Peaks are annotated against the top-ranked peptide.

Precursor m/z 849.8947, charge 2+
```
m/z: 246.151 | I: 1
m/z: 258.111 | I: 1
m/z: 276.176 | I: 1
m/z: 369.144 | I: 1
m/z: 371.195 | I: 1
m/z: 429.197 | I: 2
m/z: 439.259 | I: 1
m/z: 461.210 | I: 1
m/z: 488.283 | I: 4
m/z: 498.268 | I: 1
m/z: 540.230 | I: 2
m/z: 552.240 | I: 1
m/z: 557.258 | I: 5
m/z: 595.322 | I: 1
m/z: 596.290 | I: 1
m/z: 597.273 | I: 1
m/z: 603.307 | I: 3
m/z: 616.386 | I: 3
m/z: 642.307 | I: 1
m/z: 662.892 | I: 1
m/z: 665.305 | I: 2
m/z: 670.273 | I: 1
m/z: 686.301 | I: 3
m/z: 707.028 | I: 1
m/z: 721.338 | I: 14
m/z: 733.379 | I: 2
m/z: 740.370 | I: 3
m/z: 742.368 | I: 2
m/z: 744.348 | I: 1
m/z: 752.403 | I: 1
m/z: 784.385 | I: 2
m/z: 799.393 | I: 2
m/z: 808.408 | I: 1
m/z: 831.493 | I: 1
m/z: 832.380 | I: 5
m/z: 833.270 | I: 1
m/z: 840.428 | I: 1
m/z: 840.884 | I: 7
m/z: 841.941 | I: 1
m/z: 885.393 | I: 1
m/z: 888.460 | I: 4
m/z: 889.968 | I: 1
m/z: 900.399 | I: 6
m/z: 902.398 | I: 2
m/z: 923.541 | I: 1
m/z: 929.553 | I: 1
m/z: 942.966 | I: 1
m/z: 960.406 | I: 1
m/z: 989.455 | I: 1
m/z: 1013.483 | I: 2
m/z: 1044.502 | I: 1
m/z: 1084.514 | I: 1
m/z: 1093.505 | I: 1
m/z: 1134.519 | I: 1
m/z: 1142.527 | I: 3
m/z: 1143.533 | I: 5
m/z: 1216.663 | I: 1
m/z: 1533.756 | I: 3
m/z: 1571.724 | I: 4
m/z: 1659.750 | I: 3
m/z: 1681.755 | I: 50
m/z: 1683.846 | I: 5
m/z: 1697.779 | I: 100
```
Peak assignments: 721.338 (y_11^2), 840.884 (parent-H2O^2), 900.399 (y_7), 1143.533 (y_9 iso1), 557.258 (b_4), 488.283 (y_4), 1142.527 (y_9), 740.370 (y_6), 686.301 (b_5), 603.307 (y_5), 540.230 (b_4-NH3), 1013.483 (y_8), 258.111 (b_2), 371.195 (b_3)
Best hit: QELE[Carbamidomethyl]EIC[Carbamidomethyl]HDLEAR - highly likely, 90%
Formula: C69H111N21O27S
Error: +4.1 ppm
Explained intensity: 20%
Bonds covered: 8 of 12
Source protein: Myosin-9 (Myh9, Q8VDD5)
Position in protein: 911-923
Organism: Mus musculus
Observed mass: 1697.775 Da
Order taken from the database: Q1-E2, L10-R13

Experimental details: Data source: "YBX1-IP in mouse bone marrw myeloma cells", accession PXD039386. Sample: Mus musculus. Cell lysis, YBX1 immunoprecipitation, SDS-PAGE, in-gel reduction (DTT), alkylation (iodoacetamide) and trypsin digestion, peptide extraction with acetonitrile/formic acid; LC-MS/MS on Q Exactive HF. The sample: material: bone marrow myeloma cells; treatment: immunoprecipitation with anti-YBX1 antibody; extract: YBX1 immunoprecipitate, in-gel trypsin digest. Digestion: trypsin. Run on Q Exactive HF, fragmented with CID.